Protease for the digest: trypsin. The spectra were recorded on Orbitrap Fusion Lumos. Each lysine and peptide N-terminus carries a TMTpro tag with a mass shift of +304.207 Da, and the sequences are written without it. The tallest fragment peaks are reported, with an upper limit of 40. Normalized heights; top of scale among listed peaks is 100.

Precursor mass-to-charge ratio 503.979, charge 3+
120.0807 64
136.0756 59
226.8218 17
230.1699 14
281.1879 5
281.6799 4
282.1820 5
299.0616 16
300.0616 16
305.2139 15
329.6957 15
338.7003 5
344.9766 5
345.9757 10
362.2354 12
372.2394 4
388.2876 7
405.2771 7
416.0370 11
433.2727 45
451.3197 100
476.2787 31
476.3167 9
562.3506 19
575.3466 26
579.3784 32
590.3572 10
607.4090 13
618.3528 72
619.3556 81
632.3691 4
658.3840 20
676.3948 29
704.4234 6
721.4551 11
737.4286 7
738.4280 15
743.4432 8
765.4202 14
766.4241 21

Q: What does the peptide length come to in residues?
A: A total of 9 residues.

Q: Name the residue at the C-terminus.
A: That is lysine (K).

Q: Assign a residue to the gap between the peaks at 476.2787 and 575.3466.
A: gap=99.0679; residue=valine (V); residue mass=99.0684

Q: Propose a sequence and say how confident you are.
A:
1) GNVTINGVK (0.99)

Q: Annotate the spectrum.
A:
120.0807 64 unknown
136.0756 59 unknown
226.8218 17 unknown
230.1699 14 unknown
281.1879 5 unknown
281.6799 4 unknown
282.1820 5 unknown
299.0616 16 unknown
300.0616 16 unknown
305.2139 15 tag ion
329.6957 15 unknown
338.7003 5 unknown
344.9766 5 unknown
345.9757 10 unknown
362.2354 12 b1
372.2394 4 unknown
388.2876 7 unknown
405.2771 7 unknown
416.0370 11 unknown
433.2727 45 unknown
451.3197 100 y1
476.2787 31 b2
476.3167 9 unknown
562.3506 19 unknown
575.3466 26 b3
579.3784 32 unknown
590.3572 10 unknown
607.4090 13 y3
618.3528 72 unknown
619.3556 81 unknown
632.3691 4 unknown
658.3840 20 b4-H2O
676.3948 29 b4
704.4234 6 y4-NH3
721.4551 11 y4
737.4286 7 unknown
738.4280 15 unknown
743.4432 8 unknown
765.4202 14 unknown
766.4241 21 unknown

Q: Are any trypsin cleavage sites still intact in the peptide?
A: None.

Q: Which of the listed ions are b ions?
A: b1, b2, b3 and b4.

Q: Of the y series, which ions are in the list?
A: y1, y3 and y4.